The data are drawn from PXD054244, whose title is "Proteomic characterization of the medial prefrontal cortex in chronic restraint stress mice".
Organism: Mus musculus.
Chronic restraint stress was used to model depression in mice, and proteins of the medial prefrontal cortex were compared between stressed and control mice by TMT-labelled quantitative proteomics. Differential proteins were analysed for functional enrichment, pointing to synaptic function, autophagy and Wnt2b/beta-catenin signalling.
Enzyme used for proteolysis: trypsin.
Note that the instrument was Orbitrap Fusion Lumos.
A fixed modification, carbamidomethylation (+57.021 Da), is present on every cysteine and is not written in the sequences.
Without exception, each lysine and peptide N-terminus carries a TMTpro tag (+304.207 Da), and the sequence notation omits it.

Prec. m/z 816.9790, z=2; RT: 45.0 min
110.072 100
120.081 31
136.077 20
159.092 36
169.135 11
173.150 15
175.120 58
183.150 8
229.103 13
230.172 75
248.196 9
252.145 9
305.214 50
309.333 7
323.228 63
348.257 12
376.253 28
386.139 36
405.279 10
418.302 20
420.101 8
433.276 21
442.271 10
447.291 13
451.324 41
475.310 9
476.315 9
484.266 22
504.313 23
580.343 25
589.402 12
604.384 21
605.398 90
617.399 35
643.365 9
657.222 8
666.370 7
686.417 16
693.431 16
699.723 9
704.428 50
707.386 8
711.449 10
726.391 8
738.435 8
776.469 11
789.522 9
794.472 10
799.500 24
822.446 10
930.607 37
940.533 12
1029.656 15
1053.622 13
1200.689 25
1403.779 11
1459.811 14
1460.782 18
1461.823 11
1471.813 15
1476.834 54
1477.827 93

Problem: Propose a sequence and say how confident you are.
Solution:
#1 QFITILEATHR: 99%

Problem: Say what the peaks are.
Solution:
110.072: immonium H
120.081: immonium F
175.120: y(1)
305.214: tag ion
405.279: a(1)
433.276: b(1)
484.266: y(4)
580.343: b(2)
693.431: b(3)
726.391: y(6)
776.469: b(4)-H2O
794.472: b(4)
822.446: y(7)-NH3
940.533: y(8)
1053.622: y(9)
1200.689: y(10)
Likely also present: AAGISLIVPGK (2+), giving b(2) 447.291, y(1) 451.324, b(3) 504.313, y(3) 605.398, b(4) 617.399, b(5) 704.428, b(7) 930.607